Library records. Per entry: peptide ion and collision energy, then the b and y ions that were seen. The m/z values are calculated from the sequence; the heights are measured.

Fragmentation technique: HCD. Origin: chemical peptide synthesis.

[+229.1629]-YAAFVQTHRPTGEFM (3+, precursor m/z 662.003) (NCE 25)
#1 peak 150.058 3692 y1
#2 peak 297.127 4288 y2
#3 peak 393.234 238 b1
#4 peak 464.271 238 b2
#5 peak 487.729 1310 y8 2+
#6 peak 535.308 1429 b3
#7 peak 538.253 1072 y9 2+
#8 peak 574.309 834 b8 2+
#9 peak 602.282 714 y10 2+
#10 peak 651.817 595 y11 2+
#11 peak 652.359 5953 b9 2+
#12 peak 681.291 1906 y6
#13 peak 682.376 5238 b4
#14 peak 751.409 595 b11 2+
#15 peak 779.920 595 b12 2+
#16 peak 781.445 2381 b5
#17 peak 837.392 1429 y7
#18 peak 844.441 10000 b13 2+
#19 peak 909.503 1072 b6
#20 peak 917.976 4523 b14 2+
#21 peak 974.451 1429 y8
#22 peak 1010.551 595 b7
#23 peak 1075.499 1429 y9
#24 peak 1203.557 595 y10

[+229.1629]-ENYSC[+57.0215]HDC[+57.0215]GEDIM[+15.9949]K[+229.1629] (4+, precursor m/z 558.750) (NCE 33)
#1 peak 262.159 1300 y2 2+
#2 peak 318.701 900 y3 2+
#3 peak 376.276 5801 y1
#4 peak 510.724 200 b6 2+
#5 peak 523.311 4900 y2
#6 peak 568.237 600 b7 2+
#7 peak 625.262 200 y13 3+
#8 peak 648.253 600 b8 2+
#9 peak 676.763 700 b9 2+
#10 peak 741.285 1400 b10 2+
#11 peak 798.798 10000 b11 2+
#12 peak 855.340 800 b12 2+
#13 peak 1020.441 300 b6
#14 peak 1135.468 200 b7

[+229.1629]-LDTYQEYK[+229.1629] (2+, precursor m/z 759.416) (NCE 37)
#1 peak 343.254 2600 b1
#2 peak 376.276 6099 y1
#3 peak 458.281 10000 b2
#4 peak 539.339 5400 y2
#5 peak 559.329 2900 b3
#6 peak 668.382 3101 y3
#7 peak 722.392 2700 b4
#8 peak 796.440 2700 y4
#9 peak 850.451 3301 b5
#10 peak 959.504 2100 y5
#11 peak 979.493 4900 b6
#12 peak 1060.551 3401 y6
#13 peak 1142.557 1300 b7
#14 peak 1175.578 2500 y7

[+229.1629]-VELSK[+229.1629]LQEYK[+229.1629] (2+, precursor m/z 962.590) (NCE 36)
#1 peak 329.239 6699 b1
#2 peak 376.276 10000 y1
#3 peak 458.281 9102 b2
#4 peak 508.331 800 b5 2+
#5 peak 539.339 9600 y2
#6 peak 564.873 600 b6 2+
#7 peak 571.365 4600 b3
#8 peak 628.903 1600 b7 2+
#9 peak 633.895 1400 y6 2+
#10 peak 658.397 3501 b4
#11 peak 668.382 4500 y3
#12 peak 677.411 2200 y7 2+
#13 peak 693.424 3999 b8 2+
#14 peak 733.953 3201 y8 2+
#15 peak 774.956 2400 b9 2+
#16 peak 796.440 5898 y4
#17 peak 798.474 5000 y9 2+
#18 peak 909.524 6299 y5
#19 peak 1015.655 7002 b5
#20 peak 1128.739 5698 b6
#21 peak 1256.798 4500 b7
#22 peak 1266.782 2200 y6
#23 peak 1353.814 4800 y7
#24 peak 1385.840 6001 b8
#25 peak 1466.898 2900 y8
#26 peak 1548.904 1700 b9
#27 peak 1595.941 3799 y9

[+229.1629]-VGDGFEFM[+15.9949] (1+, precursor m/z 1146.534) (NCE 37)
#1 peak 166.053 400 y1
#2 peak 313.122 400 y2
#3 peak 329.239 3000 b1
#4 peak 386.260 1300 b2
#5 peak 501.287 10000 b3
#6 peak 558.308 2800 b4
#7 peak 705.377 3000 b5
#8 peak 834.419 4199 b6
#9 peak 981.488 600 b7

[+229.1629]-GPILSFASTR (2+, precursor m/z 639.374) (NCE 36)
#1 peak 175.119 9902 y1
#2 peak 276.167 1400 y2
#3 peak 287.192 8799 b1
#4 peak 363.199 1100 y3
#5 peak 384.244 700 b2
#6 peak 434.236 1400 y4
#7 peak 497.328 6699 b3
#8 peak 581.304 2000 y5
#9 peak 610.413 8799 b4
#10 peak 668.336 4700 y6
#11 peak 697.445 9302 b5
#12 peak 781.420 4800 y7
#13 peak 844.513 6099 b6
#14 peak 894.504 1200 y8
#15 peak 915.550 6299 b7
#16 peak 991.557 10000 y9
#17 peak 1002.582 3799 b8
#18 peak 1103.630 3201 b9

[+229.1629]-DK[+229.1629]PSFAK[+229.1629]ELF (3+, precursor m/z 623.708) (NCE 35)
#1 peak 166.086 1064 y1
#2 peak 279.170 638 y2
#3 peak 345.197 10000 b1
#4 peak 351.731 8509 b2 2+
#5 peak 400.258 1277 b3 2+
#6 peak 443.774 2766 b4 2+
#7 peak 517.308 2979 b5 2+
#8 peak 552.826 2553 b6 2+
#9 peak 584.334 851 y8 2+
#10 peak 702.455 1277 b2
#11 peak 731.455 851 b7 2+
#12 peak 762.963 9148 y9 2+
#13 peak 765.471 2127 y4
#14 peak 795.977 851 b8 2+
#15 peak 836.508 2340 y5
#16 peak 983.576 1277 y6
#17 peak 1070.608 851 y7
#18 peak 1167.661 3618 y8

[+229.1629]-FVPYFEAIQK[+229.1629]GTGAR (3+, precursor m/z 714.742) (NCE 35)
#1 peak 175.119 1400 y1
#2 peak 303.178 200 y3
#3 peak 377.239 5601 b1
#4 peak 404.225 300 y4
#5 peak 409.756 200 y6 2+
#6 peak 461.247 1000 y5
#7 peak 473.785 500 y7 2+
#8 peak 476.307 7202 b2
#9 peak 530.327 400 y8 2+
#10 peak 565.846 2800 y9 2+
#11 peak 573.360 100 b3
#12 peak 630.367 500 y10 2+
#13 peak 703.901 800 y11 2+
#14 peak 736.423 2400 b4
#15 peak 785.433 600 y12 2+
#16 peak 818.505 400 y6
#17 peak 833.959 10000 y13 2+
#18 peak 841.490 600 b10 2+
#19 peak 870.000 200 b11 2+
#20 peak 883.492 2800 b5
#21 peak 920.524 300 b12 2+
#22 peak 946.563 1000 y7
#23 peak 949.035 300 b13 2+
#24 peak 984.553 800 b14 2+
#25 peak 1012.534 800 b6
#26 peak 1059.647 400 y8
#27 peak 1083.571 700 b7
#28 peak 1130.684 400 y9
#29 peak 1196.655 100 b8
#30 peak 1259.727 400 y10
#31 peak 1324.714 100 b9
#32 peak 1406.795 200 y11
#33 peak 1569.859 200 y12
#34 peak 1666.911 400 y13

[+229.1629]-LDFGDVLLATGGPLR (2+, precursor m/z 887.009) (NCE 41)
#1 peak 175.119 4199 y1
#2 peak 288.203 100 y2
#3 peak 343.254 3401 b1
#4 peak 385.256 700 y3
#5 peak 442.277 1000 y4
#6 peak 458.281 8999 b2
#7 peak 499.299 1400 y5
#8 peak 556.327 100 y11 2+
#9 peak 600.346 1100 y6
#10 peak 605.350 1000 b3
#11 peak 662.371 800 b4
#12 peak 671.383 1600 y7
#13 peak 777.398 10000 b5
#14 peak 784.468 1300 y8
#15 peak 876.466 5200 b6
#16 peak 897.552 1200 y9
#17 peak 989.551 4500 b7
#18 peak 996.620 6299 y10
#19 peak 1102.635 1600 b8
#20 peak 1111.647 600 y11
#21 peak 1168.668 1500 y12
#22 peak 1173.672 700 b9
#23 peak 1274.719 100 b10
#24 peak 1315.737 4399 y13
#25 peak 1331.741 100 b11
#26 peak 1388.762 400 b12
#27 peak 1430.764 1899 y14

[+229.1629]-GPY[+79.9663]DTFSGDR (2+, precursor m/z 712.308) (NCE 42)
#1 peak 175.119 10000 y1
#2 peak 287.192 4299 b1
#3 peak 290.146 600 y2
#4 peak 347.167 1100 y3
#5 peak 384.244 300 b2
#6 peak 434.199 1400 y4
#7 peak 569.216 500 y9 2+
#8 peak 581.268 1100 y5
#9 peak 627.274 800 b3
#10 peak 682.315 6099 y6
#11 peak 742.301 3799 b4
#12 peak 797.342 600 y7
#13 peak 843.349 900 b5
#14 peak 990.417 200 b6
#15 peak 1040.372 200 y8
#16 peak 1077.449 200 b7
#17 peak 1137.425 700 y9
#18 peak 1249.498 1100 b9

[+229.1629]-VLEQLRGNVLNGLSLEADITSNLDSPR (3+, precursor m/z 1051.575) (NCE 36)
#1 peak 175.119 1372 y1
#2 peak 272.172 1372 y2
#3 peak 329.239 2744 b1
#4 peak 359.204 10000 y3
#5 peak 442.323 1177 b2
#6 peak 474.231 588 y4
#7 peak 484.808 784 b6 2+
#8 peak 570.340 784 b8 2+
#9 peak 571.365 1372 b3
#10 peak 587.315 392 y5
#11 peak 619.875 980 b9 2+
#12 peak 676.417 1177 b10 2+
#13 peak 699.424 980 b4
#14 peak 701.358 588 y6
#15 peak 733.438 1960 b11 2+
#16 peak 761.949 3137 b12 2+
#17 peak 788.390 1372 y7
#18 peak 812.508 784 b5
#19 peak 818.491 3137 b13 2+
#20 peak 862.007 3333 b14 2+
#21 peak 889.437 2744 y8
#22 peak 918.549 1177 b15 2+
#23 peak 968.609 196 b6
#24 peak 983.070 3137 b16 2+
#25 peak 1002.521 4314 y9
#26 peak 1018.589 980 b17 2+
#27 peak 1076.102 4707 b18 2+
#28 peak 1117.548 2157 y10
#29 peak 1132.644 588 b19 2+
#30 peak 1183.168 392 b20 2+
#31 peak 1188.585 3137 y11
#32 peak 1238.742 392 b9
#33 peak 1283.706 588 b22 2+
#34 peak 1291.680 392 y24 2+
#35 peak 1317.628 1960 y12
#36 peak 1351.826 588 b10
#37 peak 1356.202 196 y25 2+
#38 peak 1397.761 980 b24 2+
#39 peak 1412.744 980 y26 2+
#40 peak 1430.712 980 y13
#41 peak 1465.869 392 b11
#42 peak 1489.803 588 b26 2+
#43 peak 1517.744 1372 y14
#44 peak 1635.974 196 b13
#45 peak 1687.850 392 y16
#46 peak 1801.893 196 y17

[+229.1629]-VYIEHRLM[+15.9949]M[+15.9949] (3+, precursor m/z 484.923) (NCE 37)
#1 peak 166.053 700 y1
#2 peak 313.089 200 y2
#3 peak 329.239 5298 b1
#4 peak 436.247 400 b5 2+
#5 peak 492.302 10000 b2
#6 peak 514.298 1700 b6 2+
#7 peak 570.840 500 b7 2+
#8 peak 582.274 200 y4
#9 peak 605.386 3101 b3
#10 peak 719.333 300 y5
#11 peak 734.429 2300 b4
#12 peak 848.375 100 y6
#13 peak 871.488 300 b5